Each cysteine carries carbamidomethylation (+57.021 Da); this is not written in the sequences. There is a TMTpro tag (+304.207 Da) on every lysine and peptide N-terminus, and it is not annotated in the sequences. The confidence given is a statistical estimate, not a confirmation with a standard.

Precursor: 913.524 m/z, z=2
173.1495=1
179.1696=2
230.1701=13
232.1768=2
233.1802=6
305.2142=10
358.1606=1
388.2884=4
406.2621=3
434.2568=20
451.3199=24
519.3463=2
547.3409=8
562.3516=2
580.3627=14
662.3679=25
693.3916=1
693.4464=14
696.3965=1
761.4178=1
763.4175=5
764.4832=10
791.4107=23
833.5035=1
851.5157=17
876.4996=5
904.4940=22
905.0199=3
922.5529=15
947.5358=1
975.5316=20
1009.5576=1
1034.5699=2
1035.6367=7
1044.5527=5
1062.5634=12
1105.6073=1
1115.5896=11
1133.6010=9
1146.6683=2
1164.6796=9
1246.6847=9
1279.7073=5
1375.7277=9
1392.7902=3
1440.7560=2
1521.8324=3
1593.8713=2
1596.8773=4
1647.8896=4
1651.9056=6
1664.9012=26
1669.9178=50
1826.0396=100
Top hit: ELDELASALEK, 99%
Formula: C68[13C]14H138N14[15N]4O27
Theoretical neutral mass: 1825.0330 Da
Backbone bonds with an ion: 10 of 10
Precursor neutral mass: 1825.033 Da
Residues the ladder does not order: none
Identified fragments: prec (1826.0396), b3 (662.3679), y1 (451.3199), b4 (791.4107), b5 (904.4940), b1 (434.2568), b6 (975.5316), y5 (851.5157), y6 (922.5529), y3 (693.4464), y2 (580.3627), b7 (1062.5634), b8-H2O (1115.5896), y4 (764.4832), cleaved tag (305.2142), y8 (1164.6796), b9 (1246.6847), b8 (1133.6010), b10 (1375.7277), b2 (547.3409), y7 (1035.6367), a5 (876.4996), b7-H2O (1044.5527), y9 (1279.7073), a4 (763.4175), a1 (406.2621), y10 (1392.7902), a2 (519.3463), y8-H2O (1146.6683), y2-H2O (562.3516), a7 (1034.5699), a6 (947.5358), a8 (1105.6073), y5-H2O (833.5035), int LDE (358.1606)

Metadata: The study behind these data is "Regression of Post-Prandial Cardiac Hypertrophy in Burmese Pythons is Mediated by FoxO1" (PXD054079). The sample was obtained from Python bivittatus. Sample conditions: material: heart ventricle tissue; mixed: pooled feeding timepoints (TMT multiplex). The peptides result from digestion with trypsin. The instrument used was Q Exactive HF-X. The software merged each recognised isotope cluster into one peak at charge 1.